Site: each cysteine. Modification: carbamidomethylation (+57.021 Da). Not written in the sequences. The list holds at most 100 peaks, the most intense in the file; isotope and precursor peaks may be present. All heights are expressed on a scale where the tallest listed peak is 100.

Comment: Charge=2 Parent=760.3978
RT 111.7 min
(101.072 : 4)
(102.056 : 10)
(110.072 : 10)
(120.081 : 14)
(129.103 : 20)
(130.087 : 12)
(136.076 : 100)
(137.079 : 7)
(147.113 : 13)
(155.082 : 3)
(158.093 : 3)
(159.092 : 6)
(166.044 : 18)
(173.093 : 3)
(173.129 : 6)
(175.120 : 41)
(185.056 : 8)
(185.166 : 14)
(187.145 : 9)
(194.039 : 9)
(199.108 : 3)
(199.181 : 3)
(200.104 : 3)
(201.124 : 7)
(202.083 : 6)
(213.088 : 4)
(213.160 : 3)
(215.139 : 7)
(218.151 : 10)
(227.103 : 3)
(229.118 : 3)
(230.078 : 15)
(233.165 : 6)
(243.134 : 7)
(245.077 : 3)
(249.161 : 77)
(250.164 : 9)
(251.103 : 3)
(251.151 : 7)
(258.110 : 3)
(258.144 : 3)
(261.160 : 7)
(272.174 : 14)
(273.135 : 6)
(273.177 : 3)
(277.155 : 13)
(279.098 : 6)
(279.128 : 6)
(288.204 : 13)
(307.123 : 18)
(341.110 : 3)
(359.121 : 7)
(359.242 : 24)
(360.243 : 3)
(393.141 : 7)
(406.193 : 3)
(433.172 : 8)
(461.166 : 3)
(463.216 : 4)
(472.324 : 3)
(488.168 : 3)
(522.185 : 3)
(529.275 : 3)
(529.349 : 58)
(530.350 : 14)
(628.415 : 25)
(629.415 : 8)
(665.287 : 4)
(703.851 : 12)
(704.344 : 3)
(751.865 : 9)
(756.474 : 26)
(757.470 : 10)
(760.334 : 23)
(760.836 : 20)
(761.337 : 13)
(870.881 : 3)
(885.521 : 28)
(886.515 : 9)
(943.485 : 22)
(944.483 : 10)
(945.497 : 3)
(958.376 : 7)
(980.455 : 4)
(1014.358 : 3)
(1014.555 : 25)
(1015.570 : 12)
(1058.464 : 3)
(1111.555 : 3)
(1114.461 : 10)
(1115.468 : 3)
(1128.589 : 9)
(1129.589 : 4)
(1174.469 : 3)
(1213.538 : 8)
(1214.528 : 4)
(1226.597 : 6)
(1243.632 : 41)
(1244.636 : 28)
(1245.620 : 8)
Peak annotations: y1 +R = 175.120, y2 +I = 288.204, y3 +A = 359.242, y4 +L = 472.324, y5 +G = 529.349, y6 +V = 628.415, y7 +Q = 756.474, y8 +E = 885.521, y9 +E = 1014.555, y10 +N = 1128.589, y11 +N(+0.98) = 1243.632, y12^2 +Y = 703.851, b2 +LY = 277.155, y1-NH3 = 158.093, y11-NH3 = 1226.597, a2 = 249.161, internal N(+0.98)N-CO = 202.083, internal N(+0.98)N = 230.078, internal YN(+0.98)-CO = 251.103, internal EQ = 258.110, internal YN(+0.98) = 279.098, internal N(+0.98)NE-H2O = 341.110, internal N(+0.98)NE = 359.121, internal YN(+0.98)N = 393.141, internal YN(+0.98)NE = 522.185, Q immonium = 101.072, E immonium = 102.056, Y immonium = 136.076, Y immonium iso1 = 137.079, a2 iso1 = 250.164, y3 iso1 = 360.243, y5 iso1 = 530.350, y6 iso1 = 629.415, y7 iso1 = 757.470, y10 iso1 = 1129.589, y11 iso1 = 1244.636
Best candidate: LYN(+0.98)NEEQVGLAIR
ID confidence: 0.95
PTMs: deamidation on N3
Molecular formula: C66H106N18O23
Monoisotopic mass: 1518.7678 Da
Error: +8.7 ppm
Neutral mass: 1518.781 Da

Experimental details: Taxonomy: Homo sapiens. Sample conditions: method: Q Exactive, LC-MS/MS. Fragmentation by HCD.